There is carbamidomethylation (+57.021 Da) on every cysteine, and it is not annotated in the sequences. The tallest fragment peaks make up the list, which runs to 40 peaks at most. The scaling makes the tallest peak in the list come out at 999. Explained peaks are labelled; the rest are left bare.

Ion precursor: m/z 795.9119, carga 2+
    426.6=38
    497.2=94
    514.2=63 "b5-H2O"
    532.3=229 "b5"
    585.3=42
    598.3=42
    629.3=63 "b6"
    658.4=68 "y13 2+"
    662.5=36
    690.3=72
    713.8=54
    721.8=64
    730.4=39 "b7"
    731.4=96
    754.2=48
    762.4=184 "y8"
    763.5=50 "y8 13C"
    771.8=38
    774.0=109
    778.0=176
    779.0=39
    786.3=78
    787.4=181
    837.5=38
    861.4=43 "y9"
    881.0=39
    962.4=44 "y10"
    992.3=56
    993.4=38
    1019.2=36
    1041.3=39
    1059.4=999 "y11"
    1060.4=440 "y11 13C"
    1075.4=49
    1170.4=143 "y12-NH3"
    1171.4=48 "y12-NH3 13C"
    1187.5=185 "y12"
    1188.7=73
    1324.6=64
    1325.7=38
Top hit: SSTKQPTVGGTSSTPR 90%
Modified residues: none
Elemental formula: C64H111N21O26
Precursor mass error: +5.2 ppm
Share of listed intensity explained: 61%
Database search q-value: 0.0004
Source protein: AT-rich interactive domain-containing protein 2 (ARID2, Q68CP9)
Position in protein: 1713-1728
Organism: Homo sapiens
Precursor neutral mass: 1589.809 Da

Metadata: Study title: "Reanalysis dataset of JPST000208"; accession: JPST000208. The sample originates from Homo sapiens. Recorded for this sample: material: cultured cells; health: colorectal cancer; mixed cell lines: SW480 (non-metastatic) and SW620 (metastatic). The protease used was trypsin. Recorded on LTQ Orbitrap Velos. Fragment masses are of low resolution, good to about 0.5 m/z.